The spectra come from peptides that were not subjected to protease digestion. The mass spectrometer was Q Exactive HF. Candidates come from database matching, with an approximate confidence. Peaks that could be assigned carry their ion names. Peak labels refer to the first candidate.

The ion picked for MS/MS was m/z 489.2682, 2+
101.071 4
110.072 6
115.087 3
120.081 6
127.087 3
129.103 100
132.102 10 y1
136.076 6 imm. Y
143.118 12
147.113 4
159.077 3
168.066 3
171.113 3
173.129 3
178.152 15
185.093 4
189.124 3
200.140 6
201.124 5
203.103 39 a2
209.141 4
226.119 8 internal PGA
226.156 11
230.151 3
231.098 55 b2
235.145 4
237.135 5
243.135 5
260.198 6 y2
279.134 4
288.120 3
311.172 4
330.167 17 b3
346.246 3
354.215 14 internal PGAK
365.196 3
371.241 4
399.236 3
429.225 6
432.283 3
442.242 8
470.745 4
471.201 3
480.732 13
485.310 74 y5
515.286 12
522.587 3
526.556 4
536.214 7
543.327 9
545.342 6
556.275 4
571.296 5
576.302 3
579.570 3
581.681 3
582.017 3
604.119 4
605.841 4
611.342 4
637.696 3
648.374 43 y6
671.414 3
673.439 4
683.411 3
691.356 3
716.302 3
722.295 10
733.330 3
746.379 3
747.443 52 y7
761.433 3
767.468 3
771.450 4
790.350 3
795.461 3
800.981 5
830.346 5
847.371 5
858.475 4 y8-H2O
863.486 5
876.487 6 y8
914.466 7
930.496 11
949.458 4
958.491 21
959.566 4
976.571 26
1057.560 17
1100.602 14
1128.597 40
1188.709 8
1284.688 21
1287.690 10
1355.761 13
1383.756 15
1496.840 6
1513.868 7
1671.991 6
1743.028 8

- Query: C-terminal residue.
  L/I (leucine or isoleucine).

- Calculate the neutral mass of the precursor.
  Result 976.522 Da; calc: (m/z − 1.00728) × 2.

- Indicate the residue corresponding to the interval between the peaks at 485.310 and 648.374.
  The residue matching the gap of 163.064 is tyrosine (Y), residue mass 163.063.

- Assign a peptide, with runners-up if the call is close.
  TEVYPGAKL
Confidence: confident
Also possible: n/a

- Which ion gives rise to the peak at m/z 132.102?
  m/z 132.102 is labelled y1, which refers to the last residue (L), charge 1+.

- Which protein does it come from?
  Ribosome biogenesis protein BMS1 homolog (BMS1, Q14692), residues 208 to 216.

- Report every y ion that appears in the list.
  y1, y2, y5, y6, y7 and y8.

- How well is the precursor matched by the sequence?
  Calculation gives m/z 489.2687, hence an error of -1.1 ppm.